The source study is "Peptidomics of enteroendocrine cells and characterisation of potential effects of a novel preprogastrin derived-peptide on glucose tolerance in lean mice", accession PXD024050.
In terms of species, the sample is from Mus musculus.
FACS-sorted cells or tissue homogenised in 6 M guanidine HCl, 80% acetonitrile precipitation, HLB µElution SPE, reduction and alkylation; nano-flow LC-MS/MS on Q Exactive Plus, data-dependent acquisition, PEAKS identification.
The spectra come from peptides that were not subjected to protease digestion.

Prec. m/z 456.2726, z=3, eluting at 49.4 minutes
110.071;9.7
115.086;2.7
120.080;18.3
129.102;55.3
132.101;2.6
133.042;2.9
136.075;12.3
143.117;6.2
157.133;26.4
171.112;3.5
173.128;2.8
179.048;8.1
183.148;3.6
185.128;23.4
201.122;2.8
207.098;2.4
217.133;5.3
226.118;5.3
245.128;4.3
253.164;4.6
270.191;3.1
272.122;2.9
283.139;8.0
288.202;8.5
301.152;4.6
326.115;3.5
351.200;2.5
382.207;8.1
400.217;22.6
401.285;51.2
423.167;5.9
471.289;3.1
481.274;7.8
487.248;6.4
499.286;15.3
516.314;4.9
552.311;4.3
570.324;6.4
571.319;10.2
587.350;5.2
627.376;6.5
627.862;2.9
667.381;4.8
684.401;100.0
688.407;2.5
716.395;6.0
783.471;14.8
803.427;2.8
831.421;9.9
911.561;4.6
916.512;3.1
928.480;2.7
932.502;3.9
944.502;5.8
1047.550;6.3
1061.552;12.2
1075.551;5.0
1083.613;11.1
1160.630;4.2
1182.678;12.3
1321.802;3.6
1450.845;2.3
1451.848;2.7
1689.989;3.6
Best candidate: IAVGDKVPADIRL (confident)
Mods: none
Matched intensity: 54%
Bond coverage: 10 of 12
From protein: Sarcoplasmic/endoplasmic reticulum calcium ATPase 2 (Atp2a2, O55143)
Species: Mus musculus
Measured neutral mass: 1365.796 Da
What each peak is:
m/z 132.101: y1
m/z 143.117: internal AV-28
m/z 157.133: a2
m/z 171.112: internal AV
m/z 185.128: b2
m/z 270.191: y2-18
m/z 272.122: internal VGD
m/z 288.202: y2
m/z 301.152: internal GDK
m/z 400.217: internal VGDK
m/z 401.285: y3
m/z 499.286: y4-17
m/z 516.314: y4
m/z 570.324: y5-17
m/z 587.350: y5
m/z 667.381: y6-17
m/z 684.401: y6
m/z 783.471: y7
m/z 911.561: y8
m/z 1083.613: y10
m/z 1182.678: y11